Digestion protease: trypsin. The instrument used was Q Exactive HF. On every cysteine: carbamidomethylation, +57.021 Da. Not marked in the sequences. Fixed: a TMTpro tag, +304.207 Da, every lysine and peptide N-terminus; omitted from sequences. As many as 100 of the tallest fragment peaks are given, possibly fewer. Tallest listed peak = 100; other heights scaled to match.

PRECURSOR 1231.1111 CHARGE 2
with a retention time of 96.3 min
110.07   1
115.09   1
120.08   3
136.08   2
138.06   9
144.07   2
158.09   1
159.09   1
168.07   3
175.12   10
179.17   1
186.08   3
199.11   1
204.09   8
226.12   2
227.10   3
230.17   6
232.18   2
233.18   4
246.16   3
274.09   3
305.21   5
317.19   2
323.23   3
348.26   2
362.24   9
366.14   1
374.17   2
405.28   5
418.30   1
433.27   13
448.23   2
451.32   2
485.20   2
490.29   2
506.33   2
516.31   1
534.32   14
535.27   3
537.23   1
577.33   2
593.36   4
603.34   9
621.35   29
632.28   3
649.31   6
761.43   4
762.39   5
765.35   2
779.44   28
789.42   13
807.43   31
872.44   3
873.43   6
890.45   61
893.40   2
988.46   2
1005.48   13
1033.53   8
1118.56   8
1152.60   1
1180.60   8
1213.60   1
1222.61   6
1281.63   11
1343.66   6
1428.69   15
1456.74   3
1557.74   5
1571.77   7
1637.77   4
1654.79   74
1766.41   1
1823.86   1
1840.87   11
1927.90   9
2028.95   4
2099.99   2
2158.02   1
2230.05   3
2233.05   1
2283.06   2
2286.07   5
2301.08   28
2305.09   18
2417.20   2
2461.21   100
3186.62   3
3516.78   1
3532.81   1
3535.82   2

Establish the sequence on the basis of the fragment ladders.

The precursor ion (m/z 1231.1111, charge 2+) has a neutral mass of 2460.208 Da.

y-ion series, C-terminus onward, starting at 19.018 (water plus a proton):
y1 175.12: +156.10 = R
y2 246.16: +71.04 = A
y3 317.19: +71.03 = A
y4 448.23: +131.04 = M
y5 535.27: +87.04 = S
y6 649.31: +114.04 = N
y7 762.39: +113.08 = L/I
y8 890.45: +128.06 = Q
y9 1005.48: +115.03 = D
y10 1118.56: +113.08 = L/I
y11 1281.63: +163.07 = Y
y12 1428.69: +147.06 = F
y13 1557.74: +129.05 = E
y14 1654.79: +97.05 = P
y15 1840.87: +186.08 = W
y16 1927.90: +87.03 = S
y17 2028.95: +101.05 = T
y18 2099.99: +71.04 = A
From the last y ion up to MH+: 361.22 = G with the terminal +304.21

Beginning at a proton (1.007), read the b ions from the N-terminus:
b1 362.24: +361.23 = G with the terminal +304.21
b2 433.27: +71.03 = A
b3 534.32: +101.05 = T
b4 621.35: +87.03 = S
b5 807.43: +186.08 = W
b7 1033.53: +226.10 = possibly E + P (order not shown)
b8 1180.60: +147.07 = F
b9 1343.66: +163.06 = Y
b10 1456.74: +113.08 = L/I
b11 1571.77: +115.03 = D

The peptide that matches is GATSWPEFYIDQLNSMAAR, with a calculated mass of 2460.207 Da. The masses do not tell L from I, so that choice is not read from the ladders.

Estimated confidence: very high
Matched peaks: 120.08: imm F; 136.08: imm Y; 158.09: y1-NH3; 159.09: imm W; 175.12: y1; 199.11: internal PE-CO; 227.10: internal PE; 246.16: y2; 305.21: whole tag; 317.19: y3; 362.24: b1; 374.17: internal PEF; 405.28: a2; 433.27: b2; 448.23: y4; 506.33: a3; 516.31: b3-H2O; 534.32: b3; 535.27: y5; 537.23: internal PEFY; 593.36: a4; 603.34: b4-H2O; 621.35: b4; 632.28: y6-NH3; 649.31: y6; 762.39: y7; 765.35: internal PEFYID; 779.44: a5; 789.42: b5-H2O; 807.43: b5; 872.44: y8-H2O; 873.43: y8-NH3; 890.45: y8; 988.46: y9-NH3; 1005.48: y9; 1033.53: b7; 1118.56: y10; 1152.60: a8; 1180.60: b8; 1222.61: prec-NH3++; 1281.63: y11; 1343.66: b9; 1428.69: y12; 1456.74: b10; 1557.74: y13; 1571.77: b11; 1637.77: y14-NH3; 1654.79: y14; 1823.86: y15-NH3; 1840.87: y15; 1927.90: y16; 2028.95: y17; 2099.99: y18; 2461.21: prec